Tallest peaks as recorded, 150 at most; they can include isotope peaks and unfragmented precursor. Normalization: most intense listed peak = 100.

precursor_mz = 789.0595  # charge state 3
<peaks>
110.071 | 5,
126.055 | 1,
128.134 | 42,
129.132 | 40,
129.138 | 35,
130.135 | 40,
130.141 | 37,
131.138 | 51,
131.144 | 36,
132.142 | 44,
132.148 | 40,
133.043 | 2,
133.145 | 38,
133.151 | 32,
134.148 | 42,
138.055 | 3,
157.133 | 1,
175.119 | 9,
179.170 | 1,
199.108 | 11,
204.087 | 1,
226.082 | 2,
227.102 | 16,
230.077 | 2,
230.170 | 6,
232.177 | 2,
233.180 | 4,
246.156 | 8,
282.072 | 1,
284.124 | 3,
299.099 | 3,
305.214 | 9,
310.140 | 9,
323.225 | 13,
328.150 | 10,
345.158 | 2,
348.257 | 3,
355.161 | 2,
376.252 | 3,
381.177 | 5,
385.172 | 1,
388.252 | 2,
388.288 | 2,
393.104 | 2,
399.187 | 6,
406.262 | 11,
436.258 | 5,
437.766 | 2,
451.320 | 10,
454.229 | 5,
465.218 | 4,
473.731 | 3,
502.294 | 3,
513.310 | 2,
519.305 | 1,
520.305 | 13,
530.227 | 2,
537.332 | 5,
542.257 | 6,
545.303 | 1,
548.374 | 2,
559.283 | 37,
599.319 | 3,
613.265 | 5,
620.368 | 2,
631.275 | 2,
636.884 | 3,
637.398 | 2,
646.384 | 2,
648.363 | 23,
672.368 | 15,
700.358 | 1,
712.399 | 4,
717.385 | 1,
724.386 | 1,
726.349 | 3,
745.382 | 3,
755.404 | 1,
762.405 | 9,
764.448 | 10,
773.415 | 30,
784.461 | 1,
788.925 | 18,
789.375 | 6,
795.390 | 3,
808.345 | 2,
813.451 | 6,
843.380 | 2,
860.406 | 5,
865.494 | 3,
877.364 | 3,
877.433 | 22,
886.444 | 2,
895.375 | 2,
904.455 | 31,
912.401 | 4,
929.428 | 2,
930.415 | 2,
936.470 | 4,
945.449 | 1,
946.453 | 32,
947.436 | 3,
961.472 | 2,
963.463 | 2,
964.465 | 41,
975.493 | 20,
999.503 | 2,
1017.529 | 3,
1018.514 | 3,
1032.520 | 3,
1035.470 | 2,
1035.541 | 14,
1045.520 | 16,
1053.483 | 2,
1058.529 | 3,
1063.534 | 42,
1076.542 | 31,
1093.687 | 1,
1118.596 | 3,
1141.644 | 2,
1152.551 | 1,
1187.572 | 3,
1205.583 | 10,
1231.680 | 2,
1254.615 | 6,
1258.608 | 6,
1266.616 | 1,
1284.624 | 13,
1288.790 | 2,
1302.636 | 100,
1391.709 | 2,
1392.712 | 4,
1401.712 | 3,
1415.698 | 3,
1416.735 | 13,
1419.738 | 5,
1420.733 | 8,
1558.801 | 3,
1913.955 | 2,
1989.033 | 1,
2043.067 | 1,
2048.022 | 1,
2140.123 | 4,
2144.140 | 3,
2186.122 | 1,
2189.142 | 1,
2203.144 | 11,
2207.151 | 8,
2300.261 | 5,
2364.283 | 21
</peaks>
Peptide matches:
#1 (+304.21)-TNQNDSVPETAMTLPSEAR 99%
Chemical formula: C91[13C]7H162N26[15N]2O37S | Precursor error: +0.6 ppm | Source protein: Leucine rich repeat containing 40 (Lrrc40, A0A8I6GL58) | Organism: Rattus norvegicus | Measured neutral mass: 2364.157 Da | Residues whose order the peaks leave open: P15-E17
Ions assigned:
y(1): 175.119
y(2): 246.156
y(5): 559.283
y(6): 672.368
y(7): 773.415
y(8): 904.455
y(9): 975.493
y(10): 1076.542
y(11): 1205.583
y(12): 1302.636
y(13): 1401.712
b(1): 406.262
b(2): 520.305
b(3): 648.363
b(4): 762.405
b(5): 877.433
b(6): 964.465
b(7): 1063.534
y(5)-17: 542.257
y(7)-18: 755.404
y(8)-18: 886.444
y(10)-18: 1058.529
y(11)-18: 1187.572
y(12)-18: 1284.624
b(2)-18: 502.294
b(4)-17: 745.382
b(5)-17: 860.406
b(6)-18: 946.453
b(6)-17: 947.436
b(7)-18: 1045.520
a(3): 620.368
a(6): 936.470
a(7): 1035.541
int PE-28: 199.108
int PE: 227.102
int ND: 230.077
int PET-18: 310.140
int PET: 328.150
int PSEA: 385.172
int DSVP: 399.187
int PETAM: 530.227
int PETAMT: 631.275
tag ion: 305.214
reporter ion: 128.134
reporter ion: 129.132
reporter ion: 129.138
reporter ion: 130.135
reporter ion: 130.141
reporter ion: 131.138
reporter ion: 131.144
reporter ion: 132.142
reporter ion: 132.148
reporter ion: 133.145
reporter ion: 133.151
reporter ion: 134.148
Looks chimeric with: (+304.21)-MYLTPSEK(+304.21), 2+, precursor 788.95. Ions: y(1) 451.320, b(2) 599.319, b(3) 712.399, y(4) 764.448, b(4) 813.451, y(5) 865.494, y(7) 1141.644

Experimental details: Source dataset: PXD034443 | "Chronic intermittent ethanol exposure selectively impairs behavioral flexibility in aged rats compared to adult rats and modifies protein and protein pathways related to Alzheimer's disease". The origin of the sample is Rattus norvegicus. Sample details: material: hippocampus; time: aged (70 weeks old at start); tmt mix: ethanol gavage and water gavage rats; fraction: 11. Enzyme used for proteolysis: trypsin. Instrument = Q Exactive HF.